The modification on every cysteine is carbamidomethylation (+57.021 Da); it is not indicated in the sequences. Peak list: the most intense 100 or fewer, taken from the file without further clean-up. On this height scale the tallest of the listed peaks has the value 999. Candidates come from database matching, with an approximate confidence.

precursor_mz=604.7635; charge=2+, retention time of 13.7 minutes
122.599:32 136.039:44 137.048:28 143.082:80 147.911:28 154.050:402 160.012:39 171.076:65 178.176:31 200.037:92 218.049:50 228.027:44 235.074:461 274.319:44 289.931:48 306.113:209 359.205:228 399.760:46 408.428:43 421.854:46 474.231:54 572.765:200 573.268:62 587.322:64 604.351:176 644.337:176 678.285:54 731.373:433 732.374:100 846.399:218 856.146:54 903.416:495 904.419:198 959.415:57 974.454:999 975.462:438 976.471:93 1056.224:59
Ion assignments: b(2)-CH4SO at 171.076; b(2) at 235.074; b(3) at 306.113; y(3) at 359.205; y(4) at 474.231; prec-CH4SO++ at 572.765; prec-CH4SO++ isotope at 573.268; y(5) at 587.322; y(6) at 644.337; y(7) at 731.373; y(7) isotope at 732.374; y(8) at 846.399; y(9) at 903.416; y(9) isotope at 904.419; y(10) at 974.454; y(10) isotope at 975.462; y(10) 2nd isotope at 976.471
First choice: SM(+15.99)AGDSGIDSPR
Match confidence: 99%
Elemental formula: C46H77N15O21S
Precursor error: -1.2 ppm
Matched intensity: 75%
Bond coverage: 8 of 11
From protein: Storkhead-box protein 1 (STOX1, Q6ZVD7)
Protein positions: 930-941
Species: Homo sapiens
Precursor neutral mass: 1207.512 Da

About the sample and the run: Species: Homo sapiens. The technique used to fragment the peptides was HCD.